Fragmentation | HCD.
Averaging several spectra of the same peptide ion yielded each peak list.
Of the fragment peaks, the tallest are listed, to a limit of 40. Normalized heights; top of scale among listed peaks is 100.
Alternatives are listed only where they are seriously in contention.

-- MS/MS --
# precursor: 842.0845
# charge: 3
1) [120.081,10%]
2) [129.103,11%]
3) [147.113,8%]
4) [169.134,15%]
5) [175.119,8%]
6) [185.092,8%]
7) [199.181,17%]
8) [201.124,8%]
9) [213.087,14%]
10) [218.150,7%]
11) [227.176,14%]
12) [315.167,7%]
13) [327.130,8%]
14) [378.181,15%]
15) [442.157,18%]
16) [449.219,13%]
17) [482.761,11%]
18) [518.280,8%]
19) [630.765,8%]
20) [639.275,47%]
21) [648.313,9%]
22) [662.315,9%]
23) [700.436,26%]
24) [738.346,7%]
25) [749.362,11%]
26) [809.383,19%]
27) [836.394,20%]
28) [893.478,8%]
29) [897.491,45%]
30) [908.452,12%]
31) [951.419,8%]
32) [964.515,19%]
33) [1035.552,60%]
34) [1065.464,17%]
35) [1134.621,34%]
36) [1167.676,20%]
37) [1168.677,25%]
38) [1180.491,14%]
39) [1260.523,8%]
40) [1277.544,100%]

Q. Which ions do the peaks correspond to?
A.
mz,ion
147.113,y1+
218.150,y2+
378.181,y3+
449.219,y4+
648.313,y6+
749.362,y7+
836.394,y8+
951.419,y9+
1065.464,y10+
1180.491,y11+
1277.544,y12+
639.275,y12++
227.176,b2+
893.478,b7+
964.515,b8+
482.761,b8++
1035.552,b9+
518.280,b9++
1134.621,b10+
129.103,y1-H2O+
201.124,y2-NH3+
1260.523,y12-NH3+
630.765,y12-NH3++
199.181,a2+
185.092,internal-PD-CO
213.087,internal-PD
327.130,internal-PDN
442.157,internal-PDND
120.081,imm. F

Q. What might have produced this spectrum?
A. IIFKDEFAAVIPDNDSTQAAC[+57.0215]AK
Reliability: confident, 99%
Other possibilities: none

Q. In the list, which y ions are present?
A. y1, y2, y3, y4, y6, y7, y8, y9, y10, y11 and y12.

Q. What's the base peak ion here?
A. m/z 1277.544 corresponds to y12+, i.e. the last 12 residues (PDNDSTQAACAK), charge 1+.

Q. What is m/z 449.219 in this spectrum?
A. mz=449.219; ion=y4+; description=the last 4 residues (ACAK), charge 1+